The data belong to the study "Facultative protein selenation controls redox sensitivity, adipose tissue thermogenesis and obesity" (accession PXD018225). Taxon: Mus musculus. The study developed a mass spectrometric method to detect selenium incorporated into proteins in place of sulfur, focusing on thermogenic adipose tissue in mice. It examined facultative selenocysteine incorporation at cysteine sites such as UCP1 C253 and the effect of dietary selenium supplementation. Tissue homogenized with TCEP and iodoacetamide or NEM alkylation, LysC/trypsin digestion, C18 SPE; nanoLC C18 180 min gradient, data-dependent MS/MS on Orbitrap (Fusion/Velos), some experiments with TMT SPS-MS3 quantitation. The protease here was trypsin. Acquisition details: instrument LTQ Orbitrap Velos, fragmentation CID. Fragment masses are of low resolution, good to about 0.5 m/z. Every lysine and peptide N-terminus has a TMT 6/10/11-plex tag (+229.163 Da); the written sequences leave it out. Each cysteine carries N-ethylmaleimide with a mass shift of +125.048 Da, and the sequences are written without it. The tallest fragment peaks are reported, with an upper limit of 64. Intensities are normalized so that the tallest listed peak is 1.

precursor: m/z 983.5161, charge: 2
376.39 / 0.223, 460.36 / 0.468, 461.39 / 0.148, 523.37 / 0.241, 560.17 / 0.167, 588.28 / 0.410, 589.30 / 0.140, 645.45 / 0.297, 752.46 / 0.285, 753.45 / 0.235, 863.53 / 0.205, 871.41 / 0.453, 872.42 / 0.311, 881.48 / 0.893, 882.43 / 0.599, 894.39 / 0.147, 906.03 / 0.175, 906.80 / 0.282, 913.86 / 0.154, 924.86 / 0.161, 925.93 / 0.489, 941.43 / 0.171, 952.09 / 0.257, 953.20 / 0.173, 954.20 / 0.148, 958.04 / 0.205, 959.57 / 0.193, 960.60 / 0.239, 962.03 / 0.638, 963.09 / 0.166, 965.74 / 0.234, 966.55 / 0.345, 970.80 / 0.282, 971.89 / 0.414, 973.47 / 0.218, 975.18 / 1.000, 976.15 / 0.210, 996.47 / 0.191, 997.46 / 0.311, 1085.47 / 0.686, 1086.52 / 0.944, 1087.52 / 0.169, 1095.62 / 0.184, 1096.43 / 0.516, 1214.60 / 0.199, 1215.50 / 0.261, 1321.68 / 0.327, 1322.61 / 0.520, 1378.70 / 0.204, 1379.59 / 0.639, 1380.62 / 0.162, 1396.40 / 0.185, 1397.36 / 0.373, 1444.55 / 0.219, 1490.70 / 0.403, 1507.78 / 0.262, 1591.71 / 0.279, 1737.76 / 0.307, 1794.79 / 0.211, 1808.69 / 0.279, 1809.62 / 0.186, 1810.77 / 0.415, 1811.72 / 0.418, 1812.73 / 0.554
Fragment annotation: 376.39 y1 | 460.36 b2 | 461.39 b2 13C | 523.37 y2 | 560.17 a3 | 588.28 b3 | 589.30 b3 13C | 645.45 b4 | 752.46 y4 | 863.53 y5-H2O | 871.41 b6 | 872.42 b6 13C | 881.48 y5 | 882.43 y5 13C | 996.47 y6 | 1085.47 b8 | 1095.62 y7 | 1214.60 b9 | 1321.68 y9 | 1378.70 y10
Top candidate: TEQGPQ[+0.9840]VDETQFK (0.98)
Molecular formula: C80[13C]8H138N18[15N]2O30
Share of listed intensity explained: 32%
Backbone bonds with an ion: 9 of 12
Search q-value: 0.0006
Source protein: Aldehyde dehydrogenase, mitochondrial (Aldh2, P47738)
Position in protein: 358-370
Species: Mus musculus
Order not shown by the fragments: T1-E2, P5-Q6, T10-Q11